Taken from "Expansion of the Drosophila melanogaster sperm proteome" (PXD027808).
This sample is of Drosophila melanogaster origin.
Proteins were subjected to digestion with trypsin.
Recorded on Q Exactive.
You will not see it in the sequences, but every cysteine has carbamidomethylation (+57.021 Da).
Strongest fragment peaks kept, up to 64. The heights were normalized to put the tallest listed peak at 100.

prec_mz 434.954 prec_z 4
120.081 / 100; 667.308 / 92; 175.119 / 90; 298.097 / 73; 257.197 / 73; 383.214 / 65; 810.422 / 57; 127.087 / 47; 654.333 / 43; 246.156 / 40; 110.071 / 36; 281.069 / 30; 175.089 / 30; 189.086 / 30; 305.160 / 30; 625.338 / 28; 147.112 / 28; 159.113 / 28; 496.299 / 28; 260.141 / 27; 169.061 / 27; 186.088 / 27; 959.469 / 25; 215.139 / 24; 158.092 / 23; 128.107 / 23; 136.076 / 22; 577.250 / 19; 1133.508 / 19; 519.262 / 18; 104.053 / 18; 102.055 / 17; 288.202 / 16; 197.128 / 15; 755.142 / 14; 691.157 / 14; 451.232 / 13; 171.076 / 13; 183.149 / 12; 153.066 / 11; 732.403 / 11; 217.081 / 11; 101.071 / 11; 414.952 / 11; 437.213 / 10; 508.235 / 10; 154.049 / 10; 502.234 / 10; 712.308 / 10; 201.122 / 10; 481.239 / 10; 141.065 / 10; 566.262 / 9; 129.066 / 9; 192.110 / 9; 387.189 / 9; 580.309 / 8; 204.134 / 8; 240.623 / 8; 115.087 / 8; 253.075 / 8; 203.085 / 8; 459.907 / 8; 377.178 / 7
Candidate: CHPISM(+15.99)GQGQEIHAR
Confidence in the match: 99%
Formula: C70H113N25O23S2 | Monoisotopic mass: 1735.7883 Da | Matched intensity: 35% | Backbone bonds with an ion: 8 of 14 | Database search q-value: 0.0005 | Protein match: Male fertility factor kl3 (kl-3, A8Y5B7) | Residues the ladder does not order: C1-H2, P3-I4, S5-Q8, G9-Q10
Fragment annotation: 101.07 = imm Q; 102.06 = imm E; 104.05 = imm M; 110.07 = imm H; 158.09 = y1-NH3; 175.12 = y1; 192.11 = y3²⁺; 246.16 = y2; 298.10 = b2; 383.21 = y3; 451.23 = internal-EIHA; 496.30 = y4; 502.23 = internal-PISM(+15.99)G; 508.24 = b4; 577.25 = b5-H2O; 625.34 = y5; 810.42 = y7